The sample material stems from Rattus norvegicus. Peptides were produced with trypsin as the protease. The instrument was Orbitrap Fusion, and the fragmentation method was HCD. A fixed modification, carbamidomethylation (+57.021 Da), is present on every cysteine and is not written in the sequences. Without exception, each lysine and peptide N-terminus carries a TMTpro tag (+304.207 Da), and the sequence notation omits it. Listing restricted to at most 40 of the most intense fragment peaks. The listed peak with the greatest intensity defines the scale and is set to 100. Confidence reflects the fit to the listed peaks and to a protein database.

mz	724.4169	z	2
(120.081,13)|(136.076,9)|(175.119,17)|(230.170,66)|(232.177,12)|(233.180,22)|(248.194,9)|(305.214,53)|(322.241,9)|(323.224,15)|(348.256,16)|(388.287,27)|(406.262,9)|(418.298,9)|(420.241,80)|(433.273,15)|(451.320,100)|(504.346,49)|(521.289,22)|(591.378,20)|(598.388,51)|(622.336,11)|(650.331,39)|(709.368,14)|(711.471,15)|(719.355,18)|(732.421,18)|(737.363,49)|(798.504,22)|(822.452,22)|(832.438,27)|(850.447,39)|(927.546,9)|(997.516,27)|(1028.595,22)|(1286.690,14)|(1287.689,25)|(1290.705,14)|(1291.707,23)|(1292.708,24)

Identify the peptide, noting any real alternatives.
DTESLFK 0.99

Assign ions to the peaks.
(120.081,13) imm(F)|(136.076,9) ?|(175.119,17) ?|(230.170,66) ?|(232.177,12) ?|(233.180,22) ?|(248.194,9) ?|(305.214,53) whole tag|(322.241,9) ?|(323.224,15) ?|(348.256,16) ?|(388.287,27) ?|(406.262,9) ?|(418.298,9) ?|(420.241,80) b1|(433.273,15) ?|(451.320,100) y1|(504.346,49) ?|(521.289,22) b2|(591.378,20) ?|(598.388,51) y2|(622.336,11) a3|(650.331,39) b3|(709.368,14) a4|(711.471,15) y3|(719.355,18) b4-18|(732.421,18) ?|(737.363,49) b4|(798.504,22) y4|(822.452,22) a5|(832.438,27) b5-18|(850.447,39) b5|(927.546,9) y5|(997.516,27) b6|(1028.595,22) y6|(1286.690,14) ?|(1287.689,25) ?|(1290.705,14) ?|(1291.707,23) ?|(1292.708,24) ?

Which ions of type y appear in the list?
y1, y2, y3, y4, y5 and y6.

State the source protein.
Intermediate filament family orphan 1 (Iffo1, A0A8I6ACM7), residues 596 to 602.